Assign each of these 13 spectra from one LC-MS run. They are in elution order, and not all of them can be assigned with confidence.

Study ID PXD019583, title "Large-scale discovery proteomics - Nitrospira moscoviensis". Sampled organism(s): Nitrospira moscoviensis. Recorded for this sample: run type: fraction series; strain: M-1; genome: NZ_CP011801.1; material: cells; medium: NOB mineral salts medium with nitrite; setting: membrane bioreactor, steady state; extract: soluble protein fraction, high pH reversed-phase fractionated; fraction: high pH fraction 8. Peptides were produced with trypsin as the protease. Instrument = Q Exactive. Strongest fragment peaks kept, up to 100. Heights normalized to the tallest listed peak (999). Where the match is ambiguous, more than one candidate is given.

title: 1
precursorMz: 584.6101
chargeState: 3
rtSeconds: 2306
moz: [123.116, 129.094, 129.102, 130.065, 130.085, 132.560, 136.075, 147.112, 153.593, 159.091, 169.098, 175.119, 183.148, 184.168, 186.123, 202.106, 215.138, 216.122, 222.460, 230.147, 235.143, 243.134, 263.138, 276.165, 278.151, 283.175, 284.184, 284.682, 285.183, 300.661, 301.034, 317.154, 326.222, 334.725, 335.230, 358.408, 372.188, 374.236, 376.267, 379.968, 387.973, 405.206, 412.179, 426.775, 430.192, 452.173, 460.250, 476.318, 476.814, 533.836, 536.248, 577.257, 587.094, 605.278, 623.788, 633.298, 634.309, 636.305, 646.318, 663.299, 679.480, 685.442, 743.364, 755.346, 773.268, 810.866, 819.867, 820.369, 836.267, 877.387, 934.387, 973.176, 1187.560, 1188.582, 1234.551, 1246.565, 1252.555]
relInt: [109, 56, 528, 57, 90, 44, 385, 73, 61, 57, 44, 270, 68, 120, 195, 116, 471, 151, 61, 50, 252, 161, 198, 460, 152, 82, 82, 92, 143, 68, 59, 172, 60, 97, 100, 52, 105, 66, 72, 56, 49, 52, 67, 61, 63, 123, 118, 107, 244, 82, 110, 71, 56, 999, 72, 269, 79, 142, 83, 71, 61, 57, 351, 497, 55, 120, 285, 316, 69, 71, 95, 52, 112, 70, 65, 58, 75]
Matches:
* IEGKDPLTGGEPMETR, carrying a sodium ion in place of a proton (+21.982 Da) at an undetermined site 90%
Explained peaks: y1 (175.119) | a2 (215.138) | b2 (243.134) | b5-H2O(2+) (263.138) | y2 (276.165) | y5(2+) (317.154) | y3 (405.206) | int. EGKD (430.192) | y4 (536.248) | int. PLTGGE(+21.98) (577.257) | y11(2+) (605.278) | y5 (633.298) | y14(2+) (755.346) | y15-H2O(2+) (810.866) | y15(2+) (819.867) | y15(2+) 13C (820.369)

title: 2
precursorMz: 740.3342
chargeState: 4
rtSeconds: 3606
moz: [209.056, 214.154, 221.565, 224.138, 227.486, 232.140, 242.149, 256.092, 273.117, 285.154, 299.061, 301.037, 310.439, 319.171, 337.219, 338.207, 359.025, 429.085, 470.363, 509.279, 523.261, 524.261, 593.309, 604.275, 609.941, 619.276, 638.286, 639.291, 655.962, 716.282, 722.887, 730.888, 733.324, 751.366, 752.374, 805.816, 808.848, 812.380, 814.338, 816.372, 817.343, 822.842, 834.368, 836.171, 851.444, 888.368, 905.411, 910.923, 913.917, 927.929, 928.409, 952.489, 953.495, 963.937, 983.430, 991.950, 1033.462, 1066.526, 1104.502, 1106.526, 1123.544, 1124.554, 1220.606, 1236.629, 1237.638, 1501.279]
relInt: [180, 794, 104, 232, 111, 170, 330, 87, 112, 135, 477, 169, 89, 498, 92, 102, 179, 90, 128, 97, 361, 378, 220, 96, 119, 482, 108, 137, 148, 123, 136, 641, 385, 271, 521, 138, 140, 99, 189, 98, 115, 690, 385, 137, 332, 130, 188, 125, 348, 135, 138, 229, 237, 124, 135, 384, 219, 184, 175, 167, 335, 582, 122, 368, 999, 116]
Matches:
* NSEGDLAQHSPVGSLGGPIAGAATNGQDGSR + a calcium ion in place of two protons (+37.947 Da) (site open) 40%
Explained peaks: int. IAG (242.149) | y5-NH3(2+) (273.117) | y3 (319.171) | y6 (619.276) | y7-NH3 (716.282) | y7 (733.324) | b17-NH3(2+) (814.338) | y8-H2O (816.372) | y8-NH3 (817.343) | b17(2+) (822.842) | y8 (834.368) | y9-NH3 (888.368) | y9 (905.411) | b19(2+) (927.929) | b21-NH3(2+) (983.430) | b21(2+) (991.950) | y11 (1033.462) | y12 (1104.502)

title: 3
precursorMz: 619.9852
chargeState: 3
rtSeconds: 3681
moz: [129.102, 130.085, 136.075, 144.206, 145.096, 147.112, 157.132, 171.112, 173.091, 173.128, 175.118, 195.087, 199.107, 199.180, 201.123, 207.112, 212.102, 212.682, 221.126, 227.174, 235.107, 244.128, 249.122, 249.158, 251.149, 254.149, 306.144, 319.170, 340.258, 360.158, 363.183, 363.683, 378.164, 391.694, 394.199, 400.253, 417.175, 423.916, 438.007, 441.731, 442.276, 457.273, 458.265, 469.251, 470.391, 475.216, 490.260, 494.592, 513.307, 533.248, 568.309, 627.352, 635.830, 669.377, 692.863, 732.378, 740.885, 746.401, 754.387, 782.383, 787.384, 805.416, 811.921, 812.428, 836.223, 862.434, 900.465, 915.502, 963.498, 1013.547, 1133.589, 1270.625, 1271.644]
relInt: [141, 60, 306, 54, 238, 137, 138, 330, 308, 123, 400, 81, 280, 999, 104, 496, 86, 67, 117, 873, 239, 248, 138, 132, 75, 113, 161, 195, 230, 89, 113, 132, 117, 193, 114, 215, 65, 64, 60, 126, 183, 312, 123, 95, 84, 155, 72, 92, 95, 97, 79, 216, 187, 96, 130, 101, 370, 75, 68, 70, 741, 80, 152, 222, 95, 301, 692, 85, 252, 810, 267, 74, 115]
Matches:
* PTFEIHGLTGGYQGPGVK 99%
Explained peaks: y1-H2O (129.102) | y1-NH3 (130.085) | immonium Y (136.075) | y1 (147.112) | a2 (171.112) | b2 (199.107) | int. GPG (212.102) | int. PGV (254.149) | b6(2+) (363.183) | int. TFE (378.164) | b7(2+) (391.694) | y4 (400.253) | y5 (457.273) | b4 (475.216) | y6-NH3 (568.309) | y13(2+) (635.830) | a7 (754.387) | b7 (782.383) | y8 (805.416) | y9 (862.434) | y12 (1133.589)

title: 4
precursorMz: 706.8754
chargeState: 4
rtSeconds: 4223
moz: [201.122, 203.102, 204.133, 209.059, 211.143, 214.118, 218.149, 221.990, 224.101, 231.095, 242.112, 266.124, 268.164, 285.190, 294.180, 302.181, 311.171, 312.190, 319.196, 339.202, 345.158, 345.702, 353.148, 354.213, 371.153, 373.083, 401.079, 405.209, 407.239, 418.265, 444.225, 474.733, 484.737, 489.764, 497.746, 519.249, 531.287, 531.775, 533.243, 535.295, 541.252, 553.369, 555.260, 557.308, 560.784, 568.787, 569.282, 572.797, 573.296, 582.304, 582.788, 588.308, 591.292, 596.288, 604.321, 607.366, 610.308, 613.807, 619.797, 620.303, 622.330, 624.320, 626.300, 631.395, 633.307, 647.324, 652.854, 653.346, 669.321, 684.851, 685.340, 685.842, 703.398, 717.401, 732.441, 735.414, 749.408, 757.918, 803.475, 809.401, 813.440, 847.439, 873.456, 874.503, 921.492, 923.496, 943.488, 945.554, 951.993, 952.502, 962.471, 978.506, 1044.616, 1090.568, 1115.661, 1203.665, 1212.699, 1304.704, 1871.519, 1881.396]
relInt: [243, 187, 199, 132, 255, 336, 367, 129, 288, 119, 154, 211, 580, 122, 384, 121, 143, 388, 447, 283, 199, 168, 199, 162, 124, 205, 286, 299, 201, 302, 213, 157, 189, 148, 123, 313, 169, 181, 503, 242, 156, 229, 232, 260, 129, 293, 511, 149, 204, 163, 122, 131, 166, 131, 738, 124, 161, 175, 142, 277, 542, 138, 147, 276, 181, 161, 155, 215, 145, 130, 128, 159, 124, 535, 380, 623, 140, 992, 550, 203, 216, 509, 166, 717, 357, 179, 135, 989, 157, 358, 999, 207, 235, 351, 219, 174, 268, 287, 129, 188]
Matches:
* LGVHQSLWGTTEPLTLKN(+0.98)GSVGEVTAK at M+1 90%
Explained peaks: y2-NH3 (201.122) | y2 (218.149) | int. PLT-H2O (294.180) | int. PLT (312.190) | y3 (319.196) | b4 (407.239) | y4 (418.265) | int. SLWG (444.225) | b9(2+) (489.764) | b10-H2O(2+) (531.287) | b10-NH3(2+) (531.775) | b5 (535.295) | int. PLTLK (553.369) | b11-NH3(2+) (582.304) | y6 (604.321) | b6 (622.330) | y13(2+) (652.854) | y7 (703.398) | b7-H2O (717.401) | b7 (735.414) | y15-NH3(2+) (749.408) | y15(2+) (757.918) | y16-H2O(2+) (813.440) | y9 (847.439) | b8 (921.492) | y18(2+) (923.496) | y19-NH3(2+) (943.488) | y19(2+) (951.993) | y19(2+) 13C (952.502) | y10 (962.471) | b9 (978.506) | y11 (1090.568) | y12 (1203.665) | y13 (1304.704)

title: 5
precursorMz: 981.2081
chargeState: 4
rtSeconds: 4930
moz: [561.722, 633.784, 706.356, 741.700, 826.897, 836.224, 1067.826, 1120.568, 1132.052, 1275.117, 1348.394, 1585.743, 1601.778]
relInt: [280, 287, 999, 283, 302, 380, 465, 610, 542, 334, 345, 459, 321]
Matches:
* GASNMFLYDSSAETGKPLTTHQWYDGTQKPWEFK at M+1 40%
* GASNMFLYDSSAETGKPLTTHQ(+0.98)WYDGTQKPWEFK 15%
Explained peaks, taking the likeliest candidate: y5 (706.356) | y9 (1120.568)

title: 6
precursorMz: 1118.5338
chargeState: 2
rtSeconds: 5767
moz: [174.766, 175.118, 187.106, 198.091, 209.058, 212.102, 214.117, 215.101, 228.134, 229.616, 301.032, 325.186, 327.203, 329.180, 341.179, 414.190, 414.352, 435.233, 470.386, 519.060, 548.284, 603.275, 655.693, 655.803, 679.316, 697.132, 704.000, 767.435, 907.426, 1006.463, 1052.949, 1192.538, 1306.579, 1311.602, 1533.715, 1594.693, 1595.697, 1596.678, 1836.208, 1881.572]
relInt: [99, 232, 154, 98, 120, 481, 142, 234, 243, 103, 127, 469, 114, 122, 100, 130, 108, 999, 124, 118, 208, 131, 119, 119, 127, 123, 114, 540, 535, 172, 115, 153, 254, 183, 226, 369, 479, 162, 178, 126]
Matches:
* YDPNLVNINWAQQMGTGWK at M+1 90%
Explained peaks: y5 (548.284) | b5 (603.275) | y6 (679.316) | y9 (1006.463) | y10 (1192.538) | y11 (1306.579) | y13 (1533.715)

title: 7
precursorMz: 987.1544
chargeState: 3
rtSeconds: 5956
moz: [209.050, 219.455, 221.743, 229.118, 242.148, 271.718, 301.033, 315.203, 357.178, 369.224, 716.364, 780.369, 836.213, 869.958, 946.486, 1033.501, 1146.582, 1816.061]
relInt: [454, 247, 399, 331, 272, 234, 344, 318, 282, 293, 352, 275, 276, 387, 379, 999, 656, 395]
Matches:
* LAVESAPNGMLMANQDGIISMVNGQIER at M+1 55%
Explained peaks: y6 (716.364) | y8 (946.486) | y9 (1033.501) | y10 (1146.582)

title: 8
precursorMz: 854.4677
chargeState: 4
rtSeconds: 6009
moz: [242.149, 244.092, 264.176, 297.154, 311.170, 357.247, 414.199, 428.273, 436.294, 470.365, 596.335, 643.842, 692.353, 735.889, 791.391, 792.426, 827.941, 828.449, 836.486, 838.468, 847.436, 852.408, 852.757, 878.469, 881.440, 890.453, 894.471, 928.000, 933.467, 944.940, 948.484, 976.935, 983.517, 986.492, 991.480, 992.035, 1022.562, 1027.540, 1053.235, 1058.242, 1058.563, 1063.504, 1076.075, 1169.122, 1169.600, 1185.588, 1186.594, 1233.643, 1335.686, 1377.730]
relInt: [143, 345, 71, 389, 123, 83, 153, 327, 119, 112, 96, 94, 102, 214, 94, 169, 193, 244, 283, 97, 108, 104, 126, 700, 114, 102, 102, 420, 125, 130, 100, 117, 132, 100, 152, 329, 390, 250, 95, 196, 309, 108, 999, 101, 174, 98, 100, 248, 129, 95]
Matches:
* QLPPLKTEGLWPAQVTAIANLETSLAQDRPR at M+1 90%
Explained peaks: b2 (242.149) | int. QD (244.092) | int. PAQ (297.154) | y3 (428.273) | int. PPLK (436.294) | y13(2+) (735.889) | y14(2+) (792.426) | y15(2+) (827.941) | y15(2+) 13C (828.449) | y7-NH3 (838.468) | y16(2+) (878.469) | y17(2+) (928.000) | y18-NH3(2+) (983.517) | y18(2+) (992.035) | y19(2+) (1027.540) | y29(3+) (1058.242) | y20(2+) (1076.075) | y21(2+) (1169.122)

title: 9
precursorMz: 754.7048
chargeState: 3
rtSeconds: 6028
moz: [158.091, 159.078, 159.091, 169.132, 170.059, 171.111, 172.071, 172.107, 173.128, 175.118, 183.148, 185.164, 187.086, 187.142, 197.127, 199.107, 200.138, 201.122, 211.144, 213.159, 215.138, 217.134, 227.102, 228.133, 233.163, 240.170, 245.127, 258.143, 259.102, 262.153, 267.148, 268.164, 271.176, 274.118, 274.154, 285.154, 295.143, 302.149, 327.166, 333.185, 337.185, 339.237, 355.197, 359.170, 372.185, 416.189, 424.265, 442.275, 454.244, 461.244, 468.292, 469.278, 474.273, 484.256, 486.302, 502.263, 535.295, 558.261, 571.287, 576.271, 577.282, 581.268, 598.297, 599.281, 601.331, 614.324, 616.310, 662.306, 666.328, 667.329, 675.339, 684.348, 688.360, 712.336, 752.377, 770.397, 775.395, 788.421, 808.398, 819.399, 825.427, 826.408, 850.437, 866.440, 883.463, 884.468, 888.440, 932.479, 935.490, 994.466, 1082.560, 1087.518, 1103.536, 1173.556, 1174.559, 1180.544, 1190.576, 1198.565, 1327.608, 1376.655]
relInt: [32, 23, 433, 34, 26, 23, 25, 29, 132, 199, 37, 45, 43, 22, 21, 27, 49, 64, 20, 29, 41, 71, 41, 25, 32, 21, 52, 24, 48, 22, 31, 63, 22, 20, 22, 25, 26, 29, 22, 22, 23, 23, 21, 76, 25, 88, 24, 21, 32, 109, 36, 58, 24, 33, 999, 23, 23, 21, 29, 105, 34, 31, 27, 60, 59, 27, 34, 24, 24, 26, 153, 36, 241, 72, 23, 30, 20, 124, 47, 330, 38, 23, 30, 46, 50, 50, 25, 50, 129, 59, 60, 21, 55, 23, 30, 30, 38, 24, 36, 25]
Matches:
* IVGHQTN(+0.98)GWWFFLVDQASR 95%
Explained peaks: y1-NH3 (158.091) | immonium W (159.091) | y1 (175.118) | a2 (185.164) | b2 (213.159) | y2-NH3 (245.127) | y2 (262.153) | y3 (333.185) | y4 (461.244) | b5 (535.295) | y5-H2O (558.261) | y5 (576.271) | y6 (675.339) | y7 (788.421) | b8 (808.398) | y8 (935.490) | b9 (994.466) | y9 (1082.560) | b10 (1180.544) | b11 (1327.608)

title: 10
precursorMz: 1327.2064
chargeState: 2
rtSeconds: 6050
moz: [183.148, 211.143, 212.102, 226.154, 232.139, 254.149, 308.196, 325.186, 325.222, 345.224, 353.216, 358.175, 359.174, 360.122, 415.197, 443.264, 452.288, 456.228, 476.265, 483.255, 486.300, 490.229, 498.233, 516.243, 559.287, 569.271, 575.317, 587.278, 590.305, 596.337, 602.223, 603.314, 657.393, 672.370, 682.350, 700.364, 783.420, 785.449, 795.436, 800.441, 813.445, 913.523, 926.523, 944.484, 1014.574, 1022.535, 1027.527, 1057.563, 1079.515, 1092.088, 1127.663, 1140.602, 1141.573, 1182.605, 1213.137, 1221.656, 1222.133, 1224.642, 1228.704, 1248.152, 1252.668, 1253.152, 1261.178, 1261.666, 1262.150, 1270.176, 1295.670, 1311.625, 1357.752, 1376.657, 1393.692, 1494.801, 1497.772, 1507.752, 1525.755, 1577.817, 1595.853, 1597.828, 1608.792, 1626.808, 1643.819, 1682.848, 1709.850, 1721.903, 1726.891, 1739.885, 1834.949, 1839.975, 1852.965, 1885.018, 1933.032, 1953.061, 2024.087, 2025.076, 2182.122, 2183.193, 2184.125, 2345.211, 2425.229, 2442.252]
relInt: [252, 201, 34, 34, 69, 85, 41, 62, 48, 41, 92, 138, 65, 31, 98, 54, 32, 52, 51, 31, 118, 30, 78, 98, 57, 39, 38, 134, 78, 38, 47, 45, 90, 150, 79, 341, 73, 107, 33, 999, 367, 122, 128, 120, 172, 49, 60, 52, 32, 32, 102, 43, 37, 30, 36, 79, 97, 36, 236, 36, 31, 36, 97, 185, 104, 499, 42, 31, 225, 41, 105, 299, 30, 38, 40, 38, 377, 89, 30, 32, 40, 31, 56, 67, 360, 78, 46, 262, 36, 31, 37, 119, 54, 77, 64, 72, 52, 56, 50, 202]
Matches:
* IPPYGTALLMTHETLTIPINMIGR at M+1 99%
Explained peaks: a2 (183.148) | b2 (211.143) | y2 (232.139) | b3 (308.196) | int. PIN (325.186) | y3 (345.224) | int. PPY (358.175) | int. INM (359.174) | int. PPYG (415.197) | int. PINM (456.228) | y4 (476.265) | int. PYGTA (490.229) | int. PPYGT (516.243) | int. PPYGTA (587.278) | y5 (590.305) | int. PYGTAL (603.314) | a7 (672.370) | b7-H2O (682.350) | b7 (700.364) | y7-NH3 (783.420) | a8 (785.449) | b8-H2O (795.436) | y7 (800.441) | b8 (813.445) | y8 (913.523) | b9 (926.523) | y9 (1014.574) | b10 (1057.563) | y10 (1127.663) | b11-H2O (1140.602) | y22-NH3(2+) (1213.137) | y22(2+) (1221.656) | y11 (1228.704) | y23-H2O(2+) (1261.178) | y23-NH3(2+) (1261.666) | y23(2+) (1270.176) | b12 (1295.670) | y12 (1357.752) | y13 (1494.801) | a14 (1497.772) | b14-H2O (1507.752) | b14 (1525.755) | y14 (1595.853) | y15-NH3 (1709.850) | b16-H2O (1721.903) | y15 (1726.891) | b16 (1739.885) | b17-H2O (1834.949) | y16 (1839.975) | b17 (1852.965) | y17 (1953.061) | y18 (2024.087) | y18 13C (2025.076) | y21 (2345.211) | y22-NH3 (2425.229) | y22 (2442.252)

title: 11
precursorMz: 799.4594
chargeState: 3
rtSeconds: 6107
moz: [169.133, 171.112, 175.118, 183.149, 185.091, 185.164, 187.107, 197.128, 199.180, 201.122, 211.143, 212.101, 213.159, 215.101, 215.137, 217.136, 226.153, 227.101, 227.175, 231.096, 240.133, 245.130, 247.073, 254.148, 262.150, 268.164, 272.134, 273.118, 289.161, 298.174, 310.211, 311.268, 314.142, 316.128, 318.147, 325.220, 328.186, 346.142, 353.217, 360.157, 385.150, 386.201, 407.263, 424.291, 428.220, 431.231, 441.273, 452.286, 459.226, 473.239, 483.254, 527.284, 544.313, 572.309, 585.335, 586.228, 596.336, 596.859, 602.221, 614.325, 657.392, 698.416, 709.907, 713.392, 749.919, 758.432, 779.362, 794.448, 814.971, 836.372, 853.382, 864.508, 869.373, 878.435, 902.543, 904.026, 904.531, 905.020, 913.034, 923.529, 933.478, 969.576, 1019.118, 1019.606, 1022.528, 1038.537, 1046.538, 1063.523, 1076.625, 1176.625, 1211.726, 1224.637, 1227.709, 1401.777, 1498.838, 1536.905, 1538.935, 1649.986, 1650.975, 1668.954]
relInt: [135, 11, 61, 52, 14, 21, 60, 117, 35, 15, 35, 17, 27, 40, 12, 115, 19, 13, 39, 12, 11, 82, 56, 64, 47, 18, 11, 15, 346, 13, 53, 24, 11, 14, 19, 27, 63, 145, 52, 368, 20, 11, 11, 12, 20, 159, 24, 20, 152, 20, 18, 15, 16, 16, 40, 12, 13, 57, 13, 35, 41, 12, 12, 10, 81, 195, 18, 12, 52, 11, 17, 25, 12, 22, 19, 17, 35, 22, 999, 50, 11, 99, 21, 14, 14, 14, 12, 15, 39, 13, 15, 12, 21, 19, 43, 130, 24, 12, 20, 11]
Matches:
* IMDVIPVLPPELRPLVPLDGGR 99%
Explained peaks: int. PV-CO (169.133) | y1 (175.118) | int. IP-CO (183.149) | int. VI-CO (185.164) | int. DV-CO (187.107) | int. PV (197.128) | int. IP (211.143) | int. VI (213.159) | int. DV (215.101) | a2 (217.136) | int. PE (227.101) | b2 (245.130) | int. MD (247.073) | y3-NH3 (272.134) | y3 (289.161) | int. VIP (310.211) | int. DVI (328.186) | int. MDV (346.142) | b3 (360.157) | int. PVLP (407.263) | a4 (431.231) | b4 (459.226) | a5 (544.313) | b5 (572.309) | y11(2+) (596.859) | y6 (614.325) | y13(2+) (709.907) | y7 (713.392) | y14-NH3(2+) (749.919) | y14(2+) (758.432) | y15(2+) (814.971) | y16(2+) (864.508) | y17-H2O(2+) (904.026) | y17-H2O(2+) 13C (904.531) | y17(2+) (913.034) | y9 (923.529) | y18(2+) (969.576) | y19(2+) (1019.118) | y20(2+) (1076.625) | y13-NH3 (1401.777) | y14-NH3 (1498.838)

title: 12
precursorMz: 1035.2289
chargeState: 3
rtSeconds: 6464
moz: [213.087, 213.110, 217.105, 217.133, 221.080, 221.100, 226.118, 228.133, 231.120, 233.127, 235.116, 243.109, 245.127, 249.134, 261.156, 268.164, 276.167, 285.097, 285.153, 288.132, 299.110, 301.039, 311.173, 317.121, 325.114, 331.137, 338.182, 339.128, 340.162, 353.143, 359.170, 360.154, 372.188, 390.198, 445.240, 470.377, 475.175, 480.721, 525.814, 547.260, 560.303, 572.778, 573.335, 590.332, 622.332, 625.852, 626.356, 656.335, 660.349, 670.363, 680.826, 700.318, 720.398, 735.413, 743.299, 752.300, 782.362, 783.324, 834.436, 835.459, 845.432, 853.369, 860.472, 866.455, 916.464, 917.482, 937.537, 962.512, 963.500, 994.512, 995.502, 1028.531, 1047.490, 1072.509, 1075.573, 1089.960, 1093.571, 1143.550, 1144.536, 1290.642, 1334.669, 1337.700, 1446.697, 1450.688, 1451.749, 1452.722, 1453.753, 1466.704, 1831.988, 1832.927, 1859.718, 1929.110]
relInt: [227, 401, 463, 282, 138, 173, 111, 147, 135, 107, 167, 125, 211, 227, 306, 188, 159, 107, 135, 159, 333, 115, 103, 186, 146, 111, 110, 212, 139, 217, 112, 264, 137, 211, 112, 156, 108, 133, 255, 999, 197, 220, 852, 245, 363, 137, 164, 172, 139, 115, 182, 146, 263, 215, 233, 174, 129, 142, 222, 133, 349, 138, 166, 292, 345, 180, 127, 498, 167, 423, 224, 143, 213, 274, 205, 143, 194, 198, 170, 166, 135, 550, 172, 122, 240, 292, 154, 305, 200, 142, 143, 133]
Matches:
* NVAFALGLQNIEPAVINPFVQMLGNLYR at M+2 85%
Explained peaks: b3 (285.153) | y2 (338.182) | y5 (622.332) | b7-NH3 (656.335) | y6 (735.413) | y7 (866.455) | y8 (994.512) | y9 (1093.571) | y11 (1337.700) | y12 (1451.749) | y16 (1831.988)

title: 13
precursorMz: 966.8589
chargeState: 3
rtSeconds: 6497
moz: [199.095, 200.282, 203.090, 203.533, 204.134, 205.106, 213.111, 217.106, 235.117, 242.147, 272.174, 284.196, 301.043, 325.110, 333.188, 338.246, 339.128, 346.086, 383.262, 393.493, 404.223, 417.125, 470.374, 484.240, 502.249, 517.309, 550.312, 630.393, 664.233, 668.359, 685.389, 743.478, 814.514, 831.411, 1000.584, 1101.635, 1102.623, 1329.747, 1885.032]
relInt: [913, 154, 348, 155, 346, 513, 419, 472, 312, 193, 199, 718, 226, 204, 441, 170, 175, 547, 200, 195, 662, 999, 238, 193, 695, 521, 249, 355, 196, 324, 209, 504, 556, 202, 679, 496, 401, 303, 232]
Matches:
* GIIVSNTPDVLTDATADLTWALLLASAR at M+1 90%
Explained peaks: b3 (284.196) | y3 (333.188) | b4 (383.262) | y4 (404.223) | y5 (517.309) | y6 (630.393) | b7-NH3 (668.359) | b7 (685.389) | y7 (743.478) | y8 (814.514) | y9 (1000.584) | y10 (1101.635) | y12 (1329.747)